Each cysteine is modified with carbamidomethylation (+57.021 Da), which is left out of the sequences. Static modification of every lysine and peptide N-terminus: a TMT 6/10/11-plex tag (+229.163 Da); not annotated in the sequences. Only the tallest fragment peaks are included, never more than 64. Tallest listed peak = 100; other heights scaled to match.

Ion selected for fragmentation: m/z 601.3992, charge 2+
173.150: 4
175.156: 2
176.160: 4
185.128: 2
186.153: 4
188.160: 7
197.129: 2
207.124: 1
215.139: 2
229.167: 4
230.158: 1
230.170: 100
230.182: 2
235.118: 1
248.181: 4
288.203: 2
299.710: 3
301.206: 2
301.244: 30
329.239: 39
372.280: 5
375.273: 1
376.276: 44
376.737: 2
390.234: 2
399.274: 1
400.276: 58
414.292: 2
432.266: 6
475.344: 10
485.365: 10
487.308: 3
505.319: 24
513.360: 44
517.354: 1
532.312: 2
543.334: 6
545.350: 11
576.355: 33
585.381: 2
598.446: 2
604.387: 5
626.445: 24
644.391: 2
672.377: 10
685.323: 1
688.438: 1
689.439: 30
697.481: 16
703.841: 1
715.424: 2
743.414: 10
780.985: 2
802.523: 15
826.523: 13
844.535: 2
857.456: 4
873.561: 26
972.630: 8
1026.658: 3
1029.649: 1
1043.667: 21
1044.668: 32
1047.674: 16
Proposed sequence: VAILAEK [very strong, 99%]
Mods: only the fixed ones | Formula: C50[13C]8H102N10[15N]2O14 | Explained intensity: 71% | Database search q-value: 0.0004 | Order taken from the database: none
Peaks accounted for: 230.170: tag ion, 400.276: b(2), 376.276: y(1), 513.360: b(3), 329.239: b(1), 576.355: y(3), 689.439: y(4), 301.244: a(1), 873.561: y(6), 505.319: y(2), 626.445: b(4), 697.481: b(5), 802.523: y(5), 826.523: b(6), 485.365: a(3), 372.280: a(2), 487.308: y(2)-H2O, 185.128: int AI, 598.446: a(4)
Further peaks fit a co-eluting peptide: ALEEANTELEVK (3+, m/z 602.01): 414.292: b(2), 475.344: y(2), 543.334: b(3), 604.387: y(3), 672.377: b(4), 743.414: b(5), 857.456: b(6)

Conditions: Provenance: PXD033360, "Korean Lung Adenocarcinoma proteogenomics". The sample analysed here came from Homo sapiens. Sample details: material: lung tissue; clinical group: never-smoker lung adenocarcinoma without EGFR or ALK alteration; extract: tryptic peptides, high-pH reversed-phase fraction, global proteome; fraction: 18. The digest was prepared with trypsin. Peptides were fragmented with HCD and the spectra were recorded on Q Exactive.